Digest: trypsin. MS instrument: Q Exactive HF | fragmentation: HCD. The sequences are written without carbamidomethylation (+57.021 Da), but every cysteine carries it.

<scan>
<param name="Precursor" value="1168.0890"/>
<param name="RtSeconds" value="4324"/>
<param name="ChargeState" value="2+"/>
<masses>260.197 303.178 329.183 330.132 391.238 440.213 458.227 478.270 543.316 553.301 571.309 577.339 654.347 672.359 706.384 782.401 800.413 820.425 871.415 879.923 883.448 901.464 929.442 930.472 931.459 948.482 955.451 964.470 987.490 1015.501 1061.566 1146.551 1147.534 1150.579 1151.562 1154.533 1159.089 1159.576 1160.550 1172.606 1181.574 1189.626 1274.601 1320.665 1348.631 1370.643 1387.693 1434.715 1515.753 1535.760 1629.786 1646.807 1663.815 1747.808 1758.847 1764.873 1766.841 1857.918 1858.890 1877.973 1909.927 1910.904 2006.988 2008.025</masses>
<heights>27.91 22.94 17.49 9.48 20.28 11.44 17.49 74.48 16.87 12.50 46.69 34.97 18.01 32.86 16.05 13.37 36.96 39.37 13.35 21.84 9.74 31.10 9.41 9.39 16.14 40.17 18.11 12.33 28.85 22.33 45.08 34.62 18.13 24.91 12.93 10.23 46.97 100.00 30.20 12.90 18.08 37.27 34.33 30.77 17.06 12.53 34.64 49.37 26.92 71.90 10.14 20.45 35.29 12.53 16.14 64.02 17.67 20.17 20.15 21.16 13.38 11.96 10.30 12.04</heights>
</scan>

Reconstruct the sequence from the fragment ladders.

Charge 2+ and m/z 1168.0890 put the neutral mass of the precursor at 2334.163 Da.

Start at 19.018 (water plus a proton) and follow the y series from the C-terminus:
y2 260.197: +241.179 = a gap that could be K + L/I
y3 391.238: +131.041 = M
y4 478.270: +87.032 = S
y5 577.339: +99.069 = V
y6 706.384: +129.045 = E
y7 820.425: +114.041 = N
y8 948.482: +128.057 = Q
y9 1061.566: +113.084 = L/I
y10 1189.626: +128.060 = Q
y11 1320.665: +131.039 = M
y12 1434.715: +114.050 = N
y13 1535.760: +101.045 = T
y14 1663.815: +128.055 = Q
y15 1764.873: +101.058 = T
y16 1877.973: +113.100 = L/I
Remainder from the last y ion to MH+: 457.20 = a gap (residues unknown)

b-ion ladder, read starting at the N-terminus, from a single proton (1.007):
b ion 329.183: +328.176 = a gap (residues unknown)
b ion 458.227: +129.044 = E
b ion 571.309: +113.082 = L/I
b ion 672.359: +101.050 = T
b ion 800.413: +128.054 = Q
b ion 901.464: +101.051 = T
b ion 1015.501: +114.037 = N
b ion 1146.551: +131.050 = M
b ion 1274.601: +128.050 = Q
b ion 1387.693: +113.092 = L/I
b ion 1515.753: +128.060 = Q
b ion 1629.786: +114.033 = N
b ion 1758.847: +129.061 = E
b ion 1857.918: +99.071 = V

That gives {328.176}ELTQTNMQLQNEVSM{241.179}; these steps do not settle the rest. L is written for L/I.

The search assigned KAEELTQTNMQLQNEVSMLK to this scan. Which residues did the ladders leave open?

328.176: KAE, 328.175 by calculation
241.179: LK, 241.179 by calculation
Its calculated mass is 2334.156 Da, and the precursor gives 2334.163.

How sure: 0.99
What each peak is: prec-NH3++ 1159.576, y4 478.270, y13 1535.760, y15 1764.873, y12 1434.715, prec-H2O++ 1159.089, b5 571.309, y9 1061.566, y8 948.482, y7 820.425, y10 1189.626, b7 800.413, y14 1663.815, y5 577.339, b12 1387.693, b10 1146.551, b11 1274.601, b6 672.359, b8 901.464, y11 1320.665, y2 260.197, b13 1515.753, b9 1015.501, b15++ 879.923, y16 1877.973, y14-NH3 1646.807, y3 391.238, b16 1857.918, b6-H2O 654.347, b4 458.227, b3 329.183, a5 543.316, y8-NH3 931.459, b15 1758.847, y6 706.384, b7-H2O 782.401, b15-NH3++ 871.415, y10-NH3 1172.606, b5-H2O 553.301, b17-NH3++ 964.470, b4-H2O 440.213, y17 2006.988, b14 1629.786, b8-H2O 883.448, int AEE 330.132, y8-H2O 930.472